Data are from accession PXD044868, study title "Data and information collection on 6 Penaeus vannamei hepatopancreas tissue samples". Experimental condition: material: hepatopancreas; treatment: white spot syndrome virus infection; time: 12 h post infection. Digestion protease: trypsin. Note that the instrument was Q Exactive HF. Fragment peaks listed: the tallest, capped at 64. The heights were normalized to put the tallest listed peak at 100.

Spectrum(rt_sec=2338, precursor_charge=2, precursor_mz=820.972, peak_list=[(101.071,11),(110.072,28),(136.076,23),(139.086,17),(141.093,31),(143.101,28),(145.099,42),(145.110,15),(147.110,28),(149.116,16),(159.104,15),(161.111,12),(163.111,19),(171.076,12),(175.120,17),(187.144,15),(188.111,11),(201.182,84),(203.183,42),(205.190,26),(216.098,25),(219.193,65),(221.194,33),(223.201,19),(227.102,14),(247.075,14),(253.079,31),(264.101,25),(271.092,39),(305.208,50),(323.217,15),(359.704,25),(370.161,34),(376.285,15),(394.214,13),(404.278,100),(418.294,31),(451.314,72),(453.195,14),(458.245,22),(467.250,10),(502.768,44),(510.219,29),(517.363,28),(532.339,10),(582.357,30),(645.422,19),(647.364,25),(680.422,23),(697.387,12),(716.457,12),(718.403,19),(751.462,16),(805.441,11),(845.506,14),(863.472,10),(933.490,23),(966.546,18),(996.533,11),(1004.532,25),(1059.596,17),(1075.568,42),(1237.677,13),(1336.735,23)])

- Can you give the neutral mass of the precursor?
  Result 1639.929 Da; calc: (m/z − 1.00728) × 2.

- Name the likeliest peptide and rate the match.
  (+304.21)-VIQAEVDMK(+304.21), probability 0.99

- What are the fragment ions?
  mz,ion
101.071,immonium Q
376.285,a1
404.278,b1
451.314,y1
517.363,b2
582.357,y2
645.422,b3
697.387,y3
716.457,b4
845.506,b5
996.533,y6
1059.596,b7
1237.677,y8

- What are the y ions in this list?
  y1, y2, y3, y6 and y8.

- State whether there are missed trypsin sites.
  No missed sites.

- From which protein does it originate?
  Integrin alpha 8 (C7M84_014185, A0A3R7QHL0), residues 633 to 641.